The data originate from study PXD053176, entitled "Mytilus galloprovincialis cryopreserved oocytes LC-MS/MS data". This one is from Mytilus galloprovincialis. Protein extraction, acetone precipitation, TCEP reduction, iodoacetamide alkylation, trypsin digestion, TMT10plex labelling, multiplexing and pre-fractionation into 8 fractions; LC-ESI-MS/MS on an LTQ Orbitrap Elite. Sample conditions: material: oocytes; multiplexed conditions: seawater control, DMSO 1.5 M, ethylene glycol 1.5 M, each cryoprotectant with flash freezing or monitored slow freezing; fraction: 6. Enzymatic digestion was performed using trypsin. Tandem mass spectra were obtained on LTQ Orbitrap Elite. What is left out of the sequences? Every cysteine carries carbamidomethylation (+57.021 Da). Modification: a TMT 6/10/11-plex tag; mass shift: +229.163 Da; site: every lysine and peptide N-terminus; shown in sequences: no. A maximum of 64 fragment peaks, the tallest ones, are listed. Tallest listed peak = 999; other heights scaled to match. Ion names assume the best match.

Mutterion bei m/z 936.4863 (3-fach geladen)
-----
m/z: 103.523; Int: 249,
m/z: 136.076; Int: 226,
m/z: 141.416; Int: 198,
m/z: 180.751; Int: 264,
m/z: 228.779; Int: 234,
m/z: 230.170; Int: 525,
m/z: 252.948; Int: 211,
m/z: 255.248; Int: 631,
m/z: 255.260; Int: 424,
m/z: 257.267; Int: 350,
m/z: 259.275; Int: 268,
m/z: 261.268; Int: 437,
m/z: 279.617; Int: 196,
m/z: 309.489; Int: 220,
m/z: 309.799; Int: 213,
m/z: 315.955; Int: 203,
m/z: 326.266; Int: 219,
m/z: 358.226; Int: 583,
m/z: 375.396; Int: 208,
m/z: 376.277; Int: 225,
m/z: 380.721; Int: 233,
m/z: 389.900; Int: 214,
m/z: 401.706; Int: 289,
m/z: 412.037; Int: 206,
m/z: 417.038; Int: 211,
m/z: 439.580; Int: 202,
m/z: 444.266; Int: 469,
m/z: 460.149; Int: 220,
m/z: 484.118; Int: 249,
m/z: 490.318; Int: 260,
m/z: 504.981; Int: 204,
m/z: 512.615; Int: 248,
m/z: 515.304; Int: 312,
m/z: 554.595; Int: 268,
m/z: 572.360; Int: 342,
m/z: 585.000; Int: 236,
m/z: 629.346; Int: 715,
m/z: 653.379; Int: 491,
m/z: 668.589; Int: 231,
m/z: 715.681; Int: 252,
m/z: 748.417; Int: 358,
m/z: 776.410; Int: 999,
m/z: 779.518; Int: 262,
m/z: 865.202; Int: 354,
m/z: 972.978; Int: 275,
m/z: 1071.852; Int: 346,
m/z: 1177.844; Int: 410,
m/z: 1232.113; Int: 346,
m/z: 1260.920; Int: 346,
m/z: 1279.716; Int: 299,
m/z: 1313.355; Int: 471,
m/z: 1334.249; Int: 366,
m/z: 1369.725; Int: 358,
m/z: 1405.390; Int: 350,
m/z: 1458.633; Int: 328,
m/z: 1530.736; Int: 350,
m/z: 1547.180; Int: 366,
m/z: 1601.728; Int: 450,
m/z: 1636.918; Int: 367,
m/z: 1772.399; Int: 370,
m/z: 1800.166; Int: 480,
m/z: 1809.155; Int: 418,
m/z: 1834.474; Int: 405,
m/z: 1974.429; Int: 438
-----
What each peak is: y1 +K (376.277) | y2 +N (490.318) | y3 +Y (653.379) | y20^2+ (1232.113) | b2 +DV (444.266) | b3 +A (515.304) | b4 +N (629.346) | b5 +F (776.410) | a5 (748.417) | Imm-Y (136.076) | cleaved tag (230.170)
Top hit: DVANFYSNLAGNFEGVVQYNK, very likely
PTMs: only the fixed ones | Chemical formula: C122[13C]8H193N29[15N]2O38 | Theoretical neutral mass: 2806.4332 Da | Precursor mass error: +1.4 ppm | Bond coverage: 8 of 20 | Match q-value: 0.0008 | Measured neutral mass: 2806.437 Da